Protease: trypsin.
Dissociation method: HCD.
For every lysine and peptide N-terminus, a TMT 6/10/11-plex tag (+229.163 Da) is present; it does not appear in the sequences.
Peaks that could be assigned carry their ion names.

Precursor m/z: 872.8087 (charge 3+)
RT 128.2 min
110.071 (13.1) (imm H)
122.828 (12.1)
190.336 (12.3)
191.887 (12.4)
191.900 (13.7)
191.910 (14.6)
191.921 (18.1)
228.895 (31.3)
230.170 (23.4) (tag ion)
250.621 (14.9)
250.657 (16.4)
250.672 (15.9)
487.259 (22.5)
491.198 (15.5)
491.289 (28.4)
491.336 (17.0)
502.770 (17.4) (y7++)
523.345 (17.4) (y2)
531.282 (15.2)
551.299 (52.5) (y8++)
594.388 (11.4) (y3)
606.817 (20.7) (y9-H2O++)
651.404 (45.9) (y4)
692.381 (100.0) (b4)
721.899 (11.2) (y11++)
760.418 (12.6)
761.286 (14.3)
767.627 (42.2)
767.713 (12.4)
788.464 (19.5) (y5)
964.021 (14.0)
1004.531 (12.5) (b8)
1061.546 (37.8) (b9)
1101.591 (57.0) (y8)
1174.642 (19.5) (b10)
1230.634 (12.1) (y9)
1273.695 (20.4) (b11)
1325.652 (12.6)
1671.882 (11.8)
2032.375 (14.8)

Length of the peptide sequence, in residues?
21 residues in total.

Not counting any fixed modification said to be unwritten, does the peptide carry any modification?
No, there is none to report.

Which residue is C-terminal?
K (lysine).

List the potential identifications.
TFVDPSGAGLVIEPTDHGAFK
Confidence in the match: confident, 99%

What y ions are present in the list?
y2, y3, y4, y5, y7, y8, y9 and y11.

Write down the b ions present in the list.
b4, b8, b9, b10 and b11.